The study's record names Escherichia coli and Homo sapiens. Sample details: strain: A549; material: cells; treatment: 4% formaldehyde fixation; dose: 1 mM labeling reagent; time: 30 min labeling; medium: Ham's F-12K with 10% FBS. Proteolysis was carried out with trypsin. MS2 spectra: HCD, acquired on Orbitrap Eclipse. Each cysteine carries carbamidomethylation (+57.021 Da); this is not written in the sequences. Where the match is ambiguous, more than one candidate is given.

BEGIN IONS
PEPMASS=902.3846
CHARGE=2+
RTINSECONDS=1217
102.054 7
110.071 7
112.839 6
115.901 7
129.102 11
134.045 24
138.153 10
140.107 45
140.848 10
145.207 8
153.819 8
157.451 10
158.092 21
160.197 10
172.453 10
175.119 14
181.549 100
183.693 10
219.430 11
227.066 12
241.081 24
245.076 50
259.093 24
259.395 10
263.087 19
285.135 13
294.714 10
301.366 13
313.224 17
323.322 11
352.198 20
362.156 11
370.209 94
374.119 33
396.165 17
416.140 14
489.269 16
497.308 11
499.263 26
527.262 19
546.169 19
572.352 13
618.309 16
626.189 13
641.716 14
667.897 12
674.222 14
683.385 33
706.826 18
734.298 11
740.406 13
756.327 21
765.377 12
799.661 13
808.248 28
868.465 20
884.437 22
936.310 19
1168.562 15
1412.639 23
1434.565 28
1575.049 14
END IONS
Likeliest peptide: NAK[Propionyl]KGQGGAGAGDDEEED 90%
Modifications: propionylation on K3 | Molecular formula: C70H110N22O34 | Theoretical neutral mass: 1802.7555 Da | Mass error: -0.5 ppm | Intensity explained: 39% | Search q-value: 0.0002 | Protein match: Small ribosomal subunit protein uS4 (RPS9, P46781) | Organism: Homo sapiens | Observed mass: 1802.755 Da | Order taken from the database: N1-K3, K4-Q6, G8-A9, G10-A11, G12-D13, D14-E15
What each peak is: 134.045 (y1) | 263.087 (y2) | 808.248 (y7) | 936.310 (y9) | 1434.565 (y15) | 370.209 (b3) | 683.385 (b6) | 740.406 (b7) | 868.465 (b9) | 1168.562 (b13) | 1412.639 (b15) | 706.826 (b15++) | 245.076 (y2-H2O) | 374.119 (y3-H2O) | 352.198 (b3-H2O) | 158.092 (a2) | 102.054 (immonium E)